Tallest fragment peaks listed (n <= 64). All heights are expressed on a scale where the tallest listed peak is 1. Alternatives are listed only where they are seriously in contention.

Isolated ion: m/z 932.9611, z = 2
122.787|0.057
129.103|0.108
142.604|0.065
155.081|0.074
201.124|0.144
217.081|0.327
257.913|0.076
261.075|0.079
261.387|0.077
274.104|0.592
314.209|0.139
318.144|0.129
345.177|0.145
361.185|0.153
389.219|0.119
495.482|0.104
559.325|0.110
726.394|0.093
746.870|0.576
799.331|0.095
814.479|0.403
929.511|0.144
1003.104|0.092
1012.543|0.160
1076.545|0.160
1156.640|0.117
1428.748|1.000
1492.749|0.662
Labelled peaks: 361.185 y3, 559.325 y5, 814.479 y8, 929.511 y9, 1076.545 y10, 1492.749 y14, 746.870 y14^2, 217.081 b2, 274.104 b3, 1012.543 y10-CH4SO, 1428.748 y14-CH4SO, 155.081 PG internal, 318.144 PGY internal
Proposed peptide: SEGVPGYVM[+15.9949]DGVVVVGER
Probability correct: 0.90
Formula: C80H129N21O28S; Calculated mass: 1863.9037 Da; Mass error: +2.1 ppm; Organism: Trichoplusia ni

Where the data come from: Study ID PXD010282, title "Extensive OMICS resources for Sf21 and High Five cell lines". The study's record names Spodoptera frugiperda and Trichoplusia ni. The digest was prepared with trypsin. Peaks come from MaxQuant's processed lists, in which most multiply charged fragments are given as 1+.